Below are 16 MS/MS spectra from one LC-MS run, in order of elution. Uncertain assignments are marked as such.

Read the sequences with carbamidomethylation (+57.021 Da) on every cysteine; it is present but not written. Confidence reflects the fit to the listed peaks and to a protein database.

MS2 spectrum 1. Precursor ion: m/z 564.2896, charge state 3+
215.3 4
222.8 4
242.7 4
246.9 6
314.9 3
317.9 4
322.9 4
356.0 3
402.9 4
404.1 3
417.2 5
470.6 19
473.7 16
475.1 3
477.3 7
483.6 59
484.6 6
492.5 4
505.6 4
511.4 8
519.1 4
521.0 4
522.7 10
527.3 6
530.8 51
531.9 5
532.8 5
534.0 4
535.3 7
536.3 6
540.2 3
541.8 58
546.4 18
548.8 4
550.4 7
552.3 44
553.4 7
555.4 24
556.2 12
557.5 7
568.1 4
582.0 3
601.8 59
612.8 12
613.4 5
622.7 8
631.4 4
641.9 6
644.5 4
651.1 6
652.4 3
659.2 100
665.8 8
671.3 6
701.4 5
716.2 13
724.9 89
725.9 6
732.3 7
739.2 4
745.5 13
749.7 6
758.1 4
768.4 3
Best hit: EIMDAANNSGASVKKR, probability 90%
Elemental formula: C68H119N23O25S
Matched peaks:
mz,ion
215.3,a2
473.7,b9 2+ or y9 2+
530.8,y10 2+
601.8,y12 2+
631.4,b6
659.2,y13 2+
716.2,y14-H2O 2+
724.9,y14 2+
745.5,b7 or y7

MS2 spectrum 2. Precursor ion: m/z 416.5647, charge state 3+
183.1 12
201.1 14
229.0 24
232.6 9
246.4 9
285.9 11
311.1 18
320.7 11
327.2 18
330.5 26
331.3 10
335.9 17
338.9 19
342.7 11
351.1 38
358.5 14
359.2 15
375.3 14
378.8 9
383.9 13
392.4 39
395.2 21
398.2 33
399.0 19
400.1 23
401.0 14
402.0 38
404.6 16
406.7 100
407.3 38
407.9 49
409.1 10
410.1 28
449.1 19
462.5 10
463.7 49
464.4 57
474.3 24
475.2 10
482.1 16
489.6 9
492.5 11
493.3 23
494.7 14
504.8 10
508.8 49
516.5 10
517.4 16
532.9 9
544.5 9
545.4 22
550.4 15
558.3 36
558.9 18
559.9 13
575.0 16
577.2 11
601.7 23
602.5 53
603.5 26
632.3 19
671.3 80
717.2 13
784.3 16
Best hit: ASAKGANAIIGM[Oxidation]K, probability 90%
Elemental formula: C52H94N16O17S
Matched peaks:
mz,ion
351.1,y3
392.4,b9 2+
464.4,y4
545.4,y11 2+
577.2,y5
671.3,b8
784.3,b9

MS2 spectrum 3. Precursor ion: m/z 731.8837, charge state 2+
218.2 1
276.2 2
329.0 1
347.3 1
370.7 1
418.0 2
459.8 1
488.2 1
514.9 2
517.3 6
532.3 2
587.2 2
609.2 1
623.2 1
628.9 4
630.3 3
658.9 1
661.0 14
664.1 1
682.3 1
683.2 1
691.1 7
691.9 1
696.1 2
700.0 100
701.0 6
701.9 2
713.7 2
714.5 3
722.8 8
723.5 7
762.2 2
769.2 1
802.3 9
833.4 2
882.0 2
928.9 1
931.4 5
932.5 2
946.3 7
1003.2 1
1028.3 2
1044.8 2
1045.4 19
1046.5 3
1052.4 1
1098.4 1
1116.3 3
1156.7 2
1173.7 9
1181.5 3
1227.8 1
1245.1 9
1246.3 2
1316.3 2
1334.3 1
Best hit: AAM[Oxidation]KNETALGLEAK, probability 99%
Elemental formula: C61H107N17O22S
Matched peaks:
mz,ion
418.0,b4
517.3,y5
630.3,y6
661.0,b6 or y12 2+
722.8,parent-H2O 2+
802.3,y8
931.4,y9
932.5,y9 isotope
946.3,b9
1045.4,y10
1046.5,y10 isotope
1116.3,b11
1173.7,y11

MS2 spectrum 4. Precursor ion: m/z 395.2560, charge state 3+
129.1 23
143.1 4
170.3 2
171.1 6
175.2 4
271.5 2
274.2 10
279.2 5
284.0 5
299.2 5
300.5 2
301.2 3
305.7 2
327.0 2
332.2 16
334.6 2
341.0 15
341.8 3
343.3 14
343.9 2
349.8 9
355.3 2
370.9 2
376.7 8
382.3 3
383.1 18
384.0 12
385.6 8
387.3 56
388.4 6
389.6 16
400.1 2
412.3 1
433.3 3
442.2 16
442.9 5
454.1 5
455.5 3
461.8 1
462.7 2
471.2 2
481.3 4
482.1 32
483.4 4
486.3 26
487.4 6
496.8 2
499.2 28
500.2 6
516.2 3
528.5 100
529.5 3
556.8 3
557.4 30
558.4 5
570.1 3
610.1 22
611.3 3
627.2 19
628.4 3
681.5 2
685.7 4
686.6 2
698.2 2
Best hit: KGDVVKAVIVR, probability 99%
Elemental formula: C53H98N16O14
Matched peaks:
mz,ion
175.2,y1
274.2,y2
279.2,y5 2+
301.2,b3
341.0,b7-H2O 2+
343.3,y6 2+
349.8,b7 2+
383.1,b4-NH3
387.3,y3
388.4,y3 isotope
389.6,parent-H2O 3+
442.2,y8 2+
486.3,y4
487.4,y4 isotope
499.2,b5
500.2,b5 isotope
528.5,y10 2+
557.4,y5
558.4,y5 isotope
627.2,b6
628.4,b6 isotope

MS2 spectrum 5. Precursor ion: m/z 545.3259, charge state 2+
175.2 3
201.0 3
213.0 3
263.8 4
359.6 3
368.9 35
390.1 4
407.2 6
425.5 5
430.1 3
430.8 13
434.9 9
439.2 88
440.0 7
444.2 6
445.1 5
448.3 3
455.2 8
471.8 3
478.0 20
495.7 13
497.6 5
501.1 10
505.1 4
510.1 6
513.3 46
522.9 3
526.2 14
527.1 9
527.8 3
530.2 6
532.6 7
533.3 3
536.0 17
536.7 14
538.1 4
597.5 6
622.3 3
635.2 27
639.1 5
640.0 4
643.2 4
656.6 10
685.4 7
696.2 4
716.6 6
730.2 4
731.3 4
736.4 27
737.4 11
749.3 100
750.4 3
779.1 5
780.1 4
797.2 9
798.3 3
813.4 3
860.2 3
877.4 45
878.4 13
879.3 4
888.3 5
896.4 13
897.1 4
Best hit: VIKNSLM[Oxidation]IR, probability 99%
Elemental formula: C47H88N14O13S
Matched peaks:
mz,ion
439.2,y7 2+
455.2,b4
495.7,y8 2+
530.2,y4-H2O
635.2,y5
749.3,y6
750.4,y6 isotope
877.4,y7
878.4,y7 isotope

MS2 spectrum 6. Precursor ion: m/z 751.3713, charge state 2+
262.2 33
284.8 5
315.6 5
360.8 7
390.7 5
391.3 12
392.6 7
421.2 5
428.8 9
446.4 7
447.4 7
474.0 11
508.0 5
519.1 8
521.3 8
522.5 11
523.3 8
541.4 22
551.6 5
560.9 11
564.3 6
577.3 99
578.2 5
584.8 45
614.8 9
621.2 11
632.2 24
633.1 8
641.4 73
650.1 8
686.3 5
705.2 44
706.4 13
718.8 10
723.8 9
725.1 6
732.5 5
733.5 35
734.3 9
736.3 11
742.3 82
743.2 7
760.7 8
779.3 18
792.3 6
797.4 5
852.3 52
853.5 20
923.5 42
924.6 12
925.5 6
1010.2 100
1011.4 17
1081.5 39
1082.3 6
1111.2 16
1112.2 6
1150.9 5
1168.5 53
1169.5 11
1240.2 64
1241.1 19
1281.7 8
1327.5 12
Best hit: GYLSASAFKGEESR, probability 99%
Elemental formula: C65H100N18O23
Matched peaks:
mz,ion
262.2,y2
391.3,y3
421.2,b4
541.4,y10 2+
577.3,y5
578.2,y5 isotope
584.8,y11 2+
632.2,b7-H2O
633.1,b7-H2O isotope
641.4,y12 2+
650.1,b7
705.2,y6
706.4,y6 isotope
742.3,parent-H2O 2+
779.3,b8-H2O
797.4,b8
852.3,y7
923.5,y8
924.6,y8 isotope
1010.2,y9
1011.4,y9 isotope
1081.5,y10
1168.5,y11
1169.5,y11 isotope
1281.7,y12
1327.5,b13

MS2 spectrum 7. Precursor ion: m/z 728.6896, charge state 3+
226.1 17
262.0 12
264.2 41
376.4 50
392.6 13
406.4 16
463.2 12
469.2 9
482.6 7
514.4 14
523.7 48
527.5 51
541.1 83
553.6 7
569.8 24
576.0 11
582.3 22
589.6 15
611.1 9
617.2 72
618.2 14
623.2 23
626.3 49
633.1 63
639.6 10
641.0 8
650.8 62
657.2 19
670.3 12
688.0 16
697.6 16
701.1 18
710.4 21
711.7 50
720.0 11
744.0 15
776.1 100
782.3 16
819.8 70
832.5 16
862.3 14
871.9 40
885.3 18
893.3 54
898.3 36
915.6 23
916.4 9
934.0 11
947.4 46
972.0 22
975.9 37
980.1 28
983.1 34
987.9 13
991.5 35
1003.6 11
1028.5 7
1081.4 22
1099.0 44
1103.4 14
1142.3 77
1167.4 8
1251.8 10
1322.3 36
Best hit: VCHLNTCPVGIATQDETLR, probability 90%
Elemental formula: C90H150N28O31S2
Matched peaks:
mz,ion
482.6,b8-H2O 2+
523.7,y9 2+
541.1,b9 2+
569.8,b10 2+
626.3,b11 2+
633.1,y5
650.8,y12 2+
862.3,y7
885.3,b7
898.3,b16 2+
1028.5,y9-H2O
1081.4,b9
1251.8,b11

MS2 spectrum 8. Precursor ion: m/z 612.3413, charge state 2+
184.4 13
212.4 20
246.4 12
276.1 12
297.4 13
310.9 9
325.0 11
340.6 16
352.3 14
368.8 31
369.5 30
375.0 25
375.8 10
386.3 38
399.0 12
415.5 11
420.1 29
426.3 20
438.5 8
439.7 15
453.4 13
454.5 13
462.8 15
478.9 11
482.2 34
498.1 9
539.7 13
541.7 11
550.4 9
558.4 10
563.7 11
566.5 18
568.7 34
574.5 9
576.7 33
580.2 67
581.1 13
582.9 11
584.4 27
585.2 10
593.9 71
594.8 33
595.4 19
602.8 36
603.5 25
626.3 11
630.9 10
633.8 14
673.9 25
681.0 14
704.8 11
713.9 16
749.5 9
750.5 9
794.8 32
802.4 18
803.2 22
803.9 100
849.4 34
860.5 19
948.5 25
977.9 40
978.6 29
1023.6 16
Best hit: M[Oxidation]KVVFLEDVK, probability 90%
Elemental formula: C56H94N12O16S
Matched peaks:
mz,ion
276.1,b2
375.0,b3
849.4,y7
948.5,y8
978.6,b8

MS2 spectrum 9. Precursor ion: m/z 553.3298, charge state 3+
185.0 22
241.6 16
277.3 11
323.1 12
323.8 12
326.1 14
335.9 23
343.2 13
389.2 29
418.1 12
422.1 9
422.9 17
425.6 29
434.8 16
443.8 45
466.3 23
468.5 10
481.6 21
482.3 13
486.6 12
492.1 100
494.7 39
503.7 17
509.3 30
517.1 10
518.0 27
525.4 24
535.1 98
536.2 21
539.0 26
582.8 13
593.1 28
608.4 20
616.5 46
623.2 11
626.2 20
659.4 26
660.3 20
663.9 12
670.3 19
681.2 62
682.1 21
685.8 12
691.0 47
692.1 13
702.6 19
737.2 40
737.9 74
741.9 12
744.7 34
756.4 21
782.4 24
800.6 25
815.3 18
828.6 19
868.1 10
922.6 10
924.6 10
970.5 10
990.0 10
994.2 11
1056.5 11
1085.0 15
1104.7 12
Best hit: ALLEKDESIIKLSAK, probability 99%
Elemental formula: C74H132N18O24
Matched peaks:
mz,ion
185.0,b2
335.9,b6 2+
418.1,y4
443.8,b8 2+
492.1,y13 3+
494.7,y9 2+
616.5,y11 2+
659.4,y6
670.3,b6
681.2,y12 2+
737.9,y13 2+
756.4,b14 2+

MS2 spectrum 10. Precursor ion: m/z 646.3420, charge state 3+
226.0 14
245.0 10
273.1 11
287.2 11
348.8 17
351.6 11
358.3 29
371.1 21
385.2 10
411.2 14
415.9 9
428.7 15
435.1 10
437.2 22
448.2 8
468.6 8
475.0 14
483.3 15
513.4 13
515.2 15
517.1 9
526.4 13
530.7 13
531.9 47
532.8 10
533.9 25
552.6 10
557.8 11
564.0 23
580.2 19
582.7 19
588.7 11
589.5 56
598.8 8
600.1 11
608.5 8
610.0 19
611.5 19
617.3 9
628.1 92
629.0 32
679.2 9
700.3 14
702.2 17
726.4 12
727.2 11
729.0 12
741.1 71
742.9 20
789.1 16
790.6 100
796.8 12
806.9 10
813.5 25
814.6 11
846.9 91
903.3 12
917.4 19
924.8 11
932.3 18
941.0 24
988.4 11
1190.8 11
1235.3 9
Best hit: MLLVTPYDKSSIGDIER, probability 99%
Elemental formula: C85H141N21O28S
Matched peaks:
mz,ion
245.0,b2
351.6,y6 2+
702.2,y6
741.1,y13 2+
789.1,y7
790.6,y14 2+
846.9,y15 2+
903.3,y16 2+
1235.3,b11

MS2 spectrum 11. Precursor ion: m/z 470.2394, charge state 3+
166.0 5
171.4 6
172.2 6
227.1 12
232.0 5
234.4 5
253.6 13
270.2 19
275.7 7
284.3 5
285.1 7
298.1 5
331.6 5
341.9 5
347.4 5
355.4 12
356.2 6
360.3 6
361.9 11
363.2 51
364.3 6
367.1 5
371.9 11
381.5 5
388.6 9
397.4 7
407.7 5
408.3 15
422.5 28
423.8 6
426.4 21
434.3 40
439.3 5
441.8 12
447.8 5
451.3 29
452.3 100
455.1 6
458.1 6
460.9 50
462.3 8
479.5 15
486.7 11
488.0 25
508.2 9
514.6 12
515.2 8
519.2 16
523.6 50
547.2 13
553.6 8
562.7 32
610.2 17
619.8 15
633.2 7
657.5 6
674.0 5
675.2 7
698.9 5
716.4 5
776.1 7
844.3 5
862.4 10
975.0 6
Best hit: GNISNFTQLAGMR, probability 99%
Elemental formula: C59H97N19O19S
Matched peaks:
mz,ion
285.1,b3
363.2,y3
364.3,y3 isotope
388.6,y7 2+
434.3,y4
462.3,y8 2+
479.5,b9-H2O 2+
519.2,y9 2+
523.6,b10 2+
547.2,y5
562.7,y10 2+
619.8,y11 2+
633.2,b6
716.4,b7-H2O
862.4,b8

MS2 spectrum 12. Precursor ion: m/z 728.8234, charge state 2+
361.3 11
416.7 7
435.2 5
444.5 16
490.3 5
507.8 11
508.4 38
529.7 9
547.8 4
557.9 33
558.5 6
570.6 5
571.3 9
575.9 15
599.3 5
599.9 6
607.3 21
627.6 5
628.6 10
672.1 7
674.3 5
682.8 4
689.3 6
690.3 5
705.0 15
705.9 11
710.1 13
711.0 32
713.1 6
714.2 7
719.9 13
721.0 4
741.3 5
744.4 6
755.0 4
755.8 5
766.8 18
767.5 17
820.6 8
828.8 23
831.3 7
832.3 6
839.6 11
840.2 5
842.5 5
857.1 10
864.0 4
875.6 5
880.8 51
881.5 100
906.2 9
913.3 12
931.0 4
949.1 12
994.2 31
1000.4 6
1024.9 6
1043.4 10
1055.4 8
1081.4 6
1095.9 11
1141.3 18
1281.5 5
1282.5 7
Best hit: EADFINCVM[Oxidation]WR, probability 99%
Elemental formula: C63H93N17O19S2
Matched peaks:
mz,ion
508.4,y3
571.3,y8 2+
575.9,b5
607.3,y4
628.6,y9 2+
672.1,b6-H2O
719.9,parent-H2O 2+
881.5,y6
949.1,b8
994.2,y7
1141.3,y8
1282.5,b10

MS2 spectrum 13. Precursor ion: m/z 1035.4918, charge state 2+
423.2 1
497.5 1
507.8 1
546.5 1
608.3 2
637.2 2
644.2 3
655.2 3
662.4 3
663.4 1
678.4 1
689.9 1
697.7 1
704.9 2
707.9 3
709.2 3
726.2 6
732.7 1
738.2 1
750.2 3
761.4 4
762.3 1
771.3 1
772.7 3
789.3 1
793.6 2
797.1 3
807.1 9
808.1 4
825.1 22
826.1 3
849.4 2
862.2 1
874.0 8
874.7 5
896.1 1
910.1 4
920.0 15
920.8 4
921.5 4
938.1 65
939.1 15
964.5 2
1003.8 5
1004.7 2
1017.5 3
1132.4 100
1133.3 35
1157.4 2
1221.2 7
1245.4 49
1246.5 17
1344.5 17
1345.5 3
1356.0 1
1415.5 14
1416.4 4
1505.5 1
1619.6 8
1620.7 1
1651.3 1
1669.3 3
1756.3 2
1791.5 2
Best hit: M[Oxidation]MGDGFAVIPADGNIYSPAK, probability 70%; else MM[Oxidation]GDGFAVIPADGNIYSPAK, probability 25%
Matched peaks (best match):
mz,ion
655.2,b6
726.2,b7
772.7,y15-H2O 2+
797.1,a8
807.1,b8-H2O
808.1,b8-H2O isotope
825.1,b8
826.1,b8 isotope
849.4,y8
910.1,a9
920.0,b9-H2O
938.1,b9
939.1,b9 isotope
1132.4,y11
1133.3,y11 isotope
1221.2,b12
1245.4,y12
1246.5,y12 isotope
1344.5,y13
1345.5,y13 isotope
1415.5,y14
1416.4,y14 isotope
1505.5,b15
1619.6,y16
1620.7,y16 isotope

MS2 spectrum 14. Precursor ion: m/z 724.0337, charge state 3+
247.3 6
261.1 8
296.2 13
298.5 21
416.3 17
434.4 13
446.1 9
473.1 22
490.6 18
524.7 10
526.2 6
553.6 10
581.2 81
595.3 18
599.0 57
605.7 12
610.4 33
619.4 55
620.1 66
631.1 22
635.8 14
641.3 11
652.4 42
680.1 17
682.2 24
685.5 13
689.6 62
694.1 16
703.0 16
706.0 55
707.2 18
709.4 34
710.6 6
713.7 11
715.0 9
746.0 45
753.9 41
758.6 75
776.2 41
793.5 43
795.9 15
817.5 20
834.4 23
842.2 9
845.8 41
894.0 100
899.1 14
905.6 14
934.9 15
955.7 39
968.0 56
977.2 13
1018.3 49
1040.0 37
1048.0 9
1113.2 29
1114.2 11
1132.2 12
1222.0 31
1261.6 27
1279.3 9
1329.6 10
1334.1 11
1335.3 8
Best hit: IM[Oxidation]TEEPDADIFVLVPEHAK, probability 90%
Elemental formula: C97H152N22O32S
Matched peaks:
mz,ion
261.1,b2
473.1,b4-H2O
581.2,y5
620.1,b5
689.6,b12 2+
746.0,b13 2+
776.2,y14 2+
793.5,y7
795.9,b14 2+
955.7,y17 2+
968.0,b17-H2O 2+
977.2,b17 2+
1018.3,b9

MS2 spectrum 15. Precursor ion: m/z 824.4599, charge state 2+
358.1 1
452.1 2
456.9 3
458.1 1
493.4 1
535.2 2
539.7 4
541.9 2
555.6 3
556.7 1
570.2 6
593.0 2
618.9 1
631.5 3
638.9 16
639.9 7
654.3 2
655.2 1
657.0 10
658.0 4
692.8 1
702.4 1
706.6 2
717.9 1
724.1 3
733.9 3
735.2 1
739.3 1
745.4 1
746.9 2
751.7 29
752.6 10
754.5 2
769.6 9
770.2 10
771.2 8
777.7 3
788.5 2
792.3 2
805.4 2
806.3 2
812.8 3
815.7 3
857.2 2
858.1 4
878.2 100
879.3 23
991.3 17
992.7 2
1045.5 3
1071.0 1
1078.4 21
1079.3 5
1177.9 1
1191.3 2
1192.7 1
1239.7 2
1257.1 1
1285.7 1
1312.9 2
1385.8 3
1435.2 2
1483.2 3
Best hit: IVDELSIPVM[Oxidation]AFGLK, probability 90%
Elemental formula: C76H126N16O22S
Matched peaks:
mz,ion
456.9,b4
458.1,b4 isotope
539.7,y10 2+
570.2,b5
638.9,b6-H2O
639.9,b6-H2O isotope
657.0,b6
658.0,b6 isotope
770.2,b7
878.2,y8
879.3,y8 isotope
991.3,y9
1078.4,y10
1079.3,y10 isotope
1191.3,y11

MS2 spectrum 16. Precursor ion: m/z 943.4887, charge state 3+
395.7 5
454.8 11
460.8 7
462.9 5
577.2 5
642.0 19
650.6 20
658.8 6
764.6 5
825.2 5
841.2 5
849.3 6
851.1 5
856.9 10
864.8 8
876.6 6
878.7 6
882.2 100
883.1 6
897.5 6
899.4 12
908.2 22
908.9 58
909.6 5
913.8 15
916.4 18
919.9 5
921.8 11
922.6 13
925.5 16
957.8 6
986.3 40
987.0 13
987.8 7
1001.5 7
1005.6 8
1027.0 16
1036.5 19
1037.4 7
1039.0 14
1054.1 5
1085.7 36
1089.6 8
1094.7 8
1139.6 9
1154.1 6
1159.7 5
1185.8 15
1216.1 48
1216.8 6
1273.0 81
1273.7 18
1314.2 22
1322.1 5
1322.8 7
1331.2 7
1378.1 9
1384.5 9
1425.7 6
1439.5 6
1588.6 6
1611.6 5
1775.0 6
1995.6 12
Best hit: ALVNNM[Oxidation]VVGVSEGFM[Oxidation]KELDLVGVGYR, probability 99%
Elemental formula: C124H202N32O39S2
Matched peaks:
mz,ion
577.2,y15 3+
650.6,y6
849.3,y23 3+
878.7,y8
882.2,y24 3+
897.5,b9-NH3
899.4,y16-H2O 2+
908.9,y16 2+
986.3,y18 2+
1027.0,y19-H2O 2+
1036.5,y19 2+
1085.7,y20 2+
1139.6,b21 2+
1216.1,y22 2+
1273.0,y23 2+
1322.8,y24 2+

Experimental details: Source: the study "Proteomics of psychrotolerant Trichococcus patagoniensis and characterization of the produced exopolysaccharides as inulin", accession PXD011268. Source species: Trichococcus patagoniensis. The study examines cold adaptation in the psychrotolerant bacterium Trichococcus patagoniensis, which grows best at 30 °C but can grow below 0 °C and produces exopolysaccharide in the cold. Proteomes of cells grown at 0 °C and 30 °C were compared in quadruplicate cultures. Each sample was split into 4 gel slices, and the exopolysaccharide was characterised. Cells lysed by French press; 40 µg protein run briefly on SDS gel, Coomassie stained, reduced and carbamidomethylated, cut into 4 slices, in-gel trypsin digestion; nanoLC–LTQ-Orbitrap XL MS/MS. Sample details: strain: DSM 18806T; material: cells; treatment: growth at 30 °C; extract: French press lysate, in-gel tryptic digest; fraction: gel slice d. Digest: trypsin. Precursor fragmentation: CID. Fragment m/z values are accurate only to about 0.5.